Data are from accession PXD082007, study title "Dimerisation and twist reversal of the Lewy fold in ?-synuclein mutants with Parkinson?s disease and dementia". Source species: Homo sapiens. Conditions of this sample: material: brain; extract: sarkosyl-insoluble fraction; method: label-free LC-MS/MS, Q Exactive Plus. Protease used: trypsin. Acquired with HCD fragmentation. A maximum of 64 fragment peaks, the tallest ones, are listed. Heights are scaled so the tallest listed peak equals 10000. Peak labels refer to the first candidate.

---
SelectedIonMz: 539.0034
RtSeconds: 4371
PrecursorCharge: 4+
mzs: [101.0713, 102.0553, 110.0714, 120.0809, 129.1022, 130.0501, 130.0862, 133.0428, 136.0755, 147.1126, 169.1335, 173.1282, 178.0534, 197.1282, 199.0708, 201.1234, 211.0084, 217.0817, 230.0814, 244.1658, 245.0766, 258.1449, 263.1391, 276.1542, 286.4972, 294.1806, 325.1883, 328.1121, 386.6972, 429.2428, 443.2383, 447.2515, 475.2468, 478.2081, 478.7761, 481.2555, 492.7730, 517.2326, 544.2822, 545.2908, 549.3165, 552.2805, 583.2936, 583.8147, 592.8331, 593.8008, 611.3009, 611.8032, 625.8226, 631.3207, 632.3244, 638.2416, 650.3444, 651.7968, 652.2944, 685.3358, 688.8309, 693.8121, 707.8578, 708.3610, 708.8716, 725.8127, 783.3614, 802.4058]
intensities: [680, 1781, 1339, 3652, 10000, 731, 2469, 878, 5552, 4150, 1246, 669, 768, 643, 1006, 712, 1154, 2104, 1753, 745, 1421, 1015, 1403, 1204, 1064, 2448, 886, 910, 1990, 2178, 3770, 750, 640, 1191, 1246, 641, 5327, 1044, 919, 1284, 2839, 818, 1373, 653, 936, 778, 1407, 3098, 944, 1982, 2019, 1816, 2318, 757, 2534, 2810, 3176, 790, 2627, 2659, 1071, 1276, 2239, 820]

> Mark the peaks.
129.1022: y1-H2O; 492.7730: b8 2+; 147.1126: y1; 443.2383: b7 2+; 549.3165: b9 2+; 708.3610: b12 2+ 13C; 707.8578: b12 2+; 130.0862: y1-NH3; 650.3444: b11 2+; 386.6972: b6 2+; 638.2416: y5; 102.0553: immonium E; 276.1542: y2; 478.2081: y4; 258.1449: y2-H2O; 592.8331: b10 2+; 133.0428: immonium C(cam)

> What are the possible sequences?
RREAVC(cam)IVLSDDTC(cam)SDEK [99%]